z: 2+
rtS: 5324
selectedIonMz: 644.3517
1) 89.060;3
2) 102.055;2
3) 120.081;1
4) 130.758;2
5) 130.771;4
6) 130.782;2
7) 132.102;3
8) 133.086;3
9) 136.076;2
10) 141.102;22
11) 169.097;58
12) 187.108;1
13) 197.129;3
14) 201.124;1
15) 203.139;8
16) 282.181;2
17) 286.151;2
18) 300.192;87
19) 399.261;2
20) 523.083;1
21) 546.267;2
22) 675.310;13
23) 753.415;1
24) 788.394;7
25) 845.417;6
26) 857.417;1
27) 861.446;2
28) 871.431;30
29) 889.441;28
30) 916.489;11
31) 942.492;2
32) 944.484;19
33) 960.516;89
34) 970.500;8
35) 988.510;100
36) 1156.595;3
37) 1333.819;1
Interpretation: REPYELTVPAL, probability 0.99
Theoretical neutral mass: 1286.6871 Da
Precursor mass error: +1.4 ppm
Backbone bonds with an ion: 8 of 10
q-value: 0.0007
Organism: Homo sapiens
Stretches of unproven order: R1-E2, P3-Y4
Peak assignments:
102.055 E immonium
132.102 y1
136.076 Y immonium
141.102 internal-PA-CO
169.097 internal-PA
197.129 internal-VP
201.124 internal-TV
203.139 y2
282.181 y3-H2O
286.151 b2
300.192 y3
399.261 y4
546.267 b4
675.310 b5
788.394 b6
861.446 a7
871.431 b7-H2O
889.441 b7
960.516 a8
970.500 b8-H2O
988.510 b8
1156.595 b10

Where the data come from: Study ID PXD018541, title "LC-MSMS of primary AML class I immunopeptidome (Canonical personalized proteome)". The sample analysed here came from Homo sapiens. The sample: material: leukemic blasts; clinical group: acute myeloid leukemia; extract: MHC class I peptides. Proteolytic digestion was not part of the sample preparation. Spectra from Q Exactive HF.